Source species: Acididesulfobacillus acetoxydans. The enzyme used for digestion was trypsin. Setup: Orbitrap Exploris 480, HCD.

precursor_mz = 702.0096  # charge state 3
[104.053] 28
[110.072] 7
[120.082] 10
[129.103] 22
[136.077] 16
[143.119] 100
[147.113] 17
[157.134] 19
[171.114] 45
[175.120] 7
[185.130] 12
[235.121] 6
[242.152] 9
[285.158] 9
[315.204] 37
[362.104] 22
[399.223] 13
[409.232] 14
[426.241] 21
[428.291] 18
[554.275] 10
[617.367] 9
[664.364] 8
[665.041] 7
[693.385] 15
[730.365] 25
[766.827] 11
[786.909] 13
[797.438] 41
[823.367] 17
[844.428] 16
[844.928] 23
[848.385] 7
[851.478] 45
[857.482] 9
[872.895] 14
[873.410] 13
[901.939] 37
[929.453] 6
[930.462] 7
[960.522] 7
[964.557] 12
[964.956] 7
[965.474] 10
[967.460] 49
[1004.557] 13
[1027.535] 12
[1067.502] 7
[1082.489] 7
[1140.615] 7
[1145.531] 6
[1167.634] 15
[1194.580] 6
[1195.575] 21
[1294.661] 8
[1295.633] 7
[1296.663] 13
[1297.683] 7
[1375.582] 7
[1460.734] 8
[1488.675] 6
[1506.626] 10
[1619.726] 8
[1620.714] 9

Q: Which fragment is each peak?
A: 143.12 -> a2 | 967.46 -> y16 2+ | 171.11 -> b2 | 315.20 -> y3 | 901.94 -> y15 2+ | 104.05 -> immonium M | 730.37 -> y12 2+ | 844.93 -> y14 2+ isotope | 129.10 -> y1-H2O | 362.10 -> int MDD | 428.29 -> y4 | 147.11 -> y1 | 844.43 -> y14 2+ | 136.08 -> immonium Y | 1167.63 -> y10 | 786.91 -> y13 2+ | 1004.56 -> y9 | 1296.66 -> y11 | 120.08 -> immonium F | 857.48 -> y8

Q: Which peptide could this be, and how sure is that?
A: AVMDDLYEYFGRTDLPAK [almost certain]
Further peaks fit a co-eluting peptide: LQDETGGFYALIPTAFHPK (3+, m/z 702.36): 242.15 -> b2 | 797.44 -> y7 | 848.39 -> b8 | 1082.49 -> b10 | 1195.58 -> b11